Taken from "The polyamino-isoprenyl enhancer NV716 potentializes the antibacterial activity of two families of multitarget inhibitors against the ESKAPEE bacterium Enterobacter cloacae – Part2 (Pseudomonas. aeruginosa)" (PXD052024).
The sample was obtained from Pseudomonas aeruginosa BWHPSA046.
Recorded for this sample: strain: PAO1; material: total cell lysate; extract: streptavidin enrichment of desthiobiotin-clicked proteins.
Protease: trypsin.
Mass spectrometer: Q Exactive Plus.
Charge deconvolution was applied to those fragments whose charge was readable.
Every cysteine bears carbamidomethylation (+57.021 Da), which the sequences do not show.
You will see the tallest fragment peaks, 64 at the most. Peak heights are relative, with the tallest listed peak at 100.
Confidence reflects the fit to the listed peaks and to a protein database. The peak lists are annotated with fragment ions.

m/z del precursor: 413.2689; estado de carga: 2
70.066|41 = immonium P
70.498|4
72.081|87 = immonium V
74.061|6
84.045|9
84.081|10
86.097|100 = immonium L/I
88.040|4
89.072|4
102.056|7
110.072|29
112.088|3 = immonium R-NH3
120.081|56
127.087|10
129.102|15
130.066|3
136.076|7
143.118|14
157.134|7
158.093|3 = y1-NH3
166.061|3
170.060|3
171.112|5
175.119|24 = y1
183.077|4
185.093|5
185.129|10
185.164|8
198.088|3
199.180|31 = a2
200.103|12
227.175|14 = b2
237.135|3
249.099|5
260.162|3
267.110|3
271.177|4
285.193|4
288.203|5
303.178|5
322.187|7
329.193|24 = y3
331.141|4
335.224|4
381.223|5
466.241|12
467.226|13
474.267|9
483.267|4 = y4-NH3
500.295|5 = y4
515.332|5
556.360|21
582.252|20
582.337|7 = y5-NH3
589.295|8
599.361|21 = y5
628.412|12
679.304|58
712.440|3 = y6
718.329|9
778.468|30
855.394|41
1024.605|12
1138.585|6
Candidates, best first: {"LLVK(carb)PGR": "favoured, 75%", "another sequence or form": "outside chance, 25%"}